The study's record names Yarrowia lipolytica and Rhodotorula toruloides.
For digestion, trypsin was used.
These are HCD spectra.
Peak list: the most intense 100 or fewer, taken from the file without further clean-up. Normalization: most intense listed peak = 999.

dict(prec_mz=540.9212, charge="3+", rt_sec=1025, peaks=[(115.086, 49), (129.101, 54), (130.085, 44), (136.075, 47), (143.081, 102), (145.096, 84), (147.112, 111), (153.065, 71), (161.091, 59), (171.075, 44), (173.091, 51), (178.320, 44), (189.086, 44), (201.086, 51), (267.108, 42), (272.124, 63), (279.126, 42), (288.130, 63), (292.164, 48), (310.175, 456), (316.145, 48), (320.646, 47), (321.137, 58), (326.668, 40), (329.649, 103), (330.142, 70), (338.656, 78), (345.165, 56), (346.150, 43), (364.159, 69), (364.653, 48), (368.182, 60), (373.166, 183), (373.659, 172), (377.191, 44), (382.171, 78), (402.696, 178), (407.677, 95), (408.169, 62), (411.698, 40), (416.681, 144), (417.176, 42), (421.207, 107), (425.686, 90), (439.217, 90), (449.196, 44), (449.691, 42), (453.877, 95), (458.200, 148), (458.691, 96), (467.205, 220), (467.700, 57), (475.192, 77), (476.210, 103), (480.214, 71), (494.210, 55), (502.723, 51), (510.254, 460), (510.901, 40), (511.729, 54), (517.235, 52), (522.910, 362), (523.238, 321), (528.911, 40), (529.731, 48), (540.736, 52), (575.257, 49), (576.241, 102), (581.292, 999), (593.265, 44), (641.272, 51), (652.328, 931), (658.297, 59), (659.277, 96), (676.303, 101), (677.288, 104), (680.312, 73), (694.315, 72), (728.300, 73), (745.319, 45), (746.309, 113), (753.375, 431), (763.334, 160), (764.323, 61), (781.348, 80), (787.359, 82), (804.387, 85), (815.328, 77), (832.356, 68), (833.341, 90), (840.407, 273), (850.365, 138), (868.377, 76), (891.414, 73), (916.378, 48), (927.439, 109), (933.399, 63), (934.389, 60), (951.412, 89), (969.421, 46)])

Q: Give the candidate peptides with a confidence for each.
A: QPHETTSSTAAAEYK, 0.99

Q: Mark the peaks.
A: 115.086 internal AA-CO, 129.101 y1-H2O, 130.085 y1-NH3, 136.075 immonium Y, 143.081 internal AA, 145.096 internal TA-CO, 147.112 y1, 161.091 internal TS-CO, 171.075 internal TS-H2O, 173.091 internal TA, 189.086 internal TS, 201.086 internal AE, 267.108 internal HE, 272.124 internal AAE, 288.130 b5-H2O²⁺, 292.164 y2-H2O, 310.175 y2, 326.668 y6²⁺, 338.656 b6-H2O²⁺, 345.165 b3-H2O, 346.150 b3-NH3, 364.159 internal PHE, 368.182 y7-H2O²⁺, 377.191 y7²⁺, 382.171 b7-H2O²⁺, 411.698 y8-H2O²⁺, 421.207 y3-H2O, 425.686 b8-H2O²⁺, 439.217 y3, 475.192 b4-NH3, 476.210 b9-H2O²⁺, 510.254 y4, 511.729 b10-H2O²⁺, 575.257 b5-H2O, 576.241 b5-NH3, 581.292 y5, 593.265 b5, 652.328 y6, 676.303 b6-H2O, 677.288 b6-NH3, 694.315 b6, 753.375 y7, 763.334 b7-H2O, 764.323 b7-NH3, 781.348 b7, 840.407 y8, 850.365 b8-H2O, 868.377 b8, 927.439 y9, 951.412 b9-H2O, 969.421 b9

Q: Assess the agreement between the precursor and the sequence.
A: A theoretical m/z of 540.9215 puts the error at -0.6 ppm.

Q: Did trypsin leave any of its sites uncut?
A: Zero.

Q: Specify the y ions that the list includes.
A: y1, y2, y3, y4, y5, y6, y7, y8 and y9.